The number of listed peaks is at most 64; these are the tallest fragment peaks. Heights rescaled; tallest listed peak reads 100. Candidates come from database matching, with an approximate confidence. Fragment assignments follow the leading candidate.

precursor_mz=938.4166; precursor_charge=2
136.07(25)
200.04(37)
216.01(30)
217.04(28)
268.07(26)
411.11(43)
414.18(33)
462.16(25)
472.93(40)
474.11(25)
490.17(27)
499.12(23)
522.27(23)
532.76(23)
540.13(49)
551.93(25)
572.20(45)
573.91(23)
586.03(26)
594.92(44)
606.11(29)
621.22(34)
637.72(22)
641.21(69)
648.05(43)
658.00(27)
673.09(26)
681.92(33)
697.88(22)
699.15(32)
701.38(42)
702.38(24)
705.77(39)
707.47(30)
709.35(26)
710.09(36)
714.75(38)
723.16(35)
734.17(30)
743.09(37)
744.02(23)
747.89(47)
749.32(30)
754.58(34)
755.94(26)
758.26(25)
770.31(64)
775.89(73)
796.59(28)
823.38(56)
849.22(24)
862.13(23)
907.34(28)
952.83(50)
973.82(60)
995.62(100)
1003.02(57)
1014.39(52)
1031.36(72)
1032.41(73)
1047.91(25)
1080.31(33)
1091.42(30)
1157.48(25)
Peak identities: {"immonium Y": 136.07, "b2": 216.01, "y3": 411.11, "y4": 540.13, "b6-H2O": 586.03, "y5": 641.21, "y6": 770.31, "y8": 1031.36}
Candidates, best first:
* SQSEGDQINFETETYK: 90%
Calculated mass: 1874.8170 Da
Precursor error: +0.9 ppm
Matched intensity: 16%
Organism: Trichodesmium erythraeum
Order taken from the database: S1-Q2, S3-I8, N9-F10, T14-K16

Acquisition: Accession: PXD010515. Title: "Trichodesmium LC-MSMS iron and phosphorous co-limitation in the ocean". The sample analysed here came from Trichodesmium erythraeum IMS101. Experimental condition: strain: IMS101. Enzymatic digestion was performed using trypsin. Spectra were acquired on Orbitrap Fusion. Expect fragment mass errors of up to 0.5 m/z.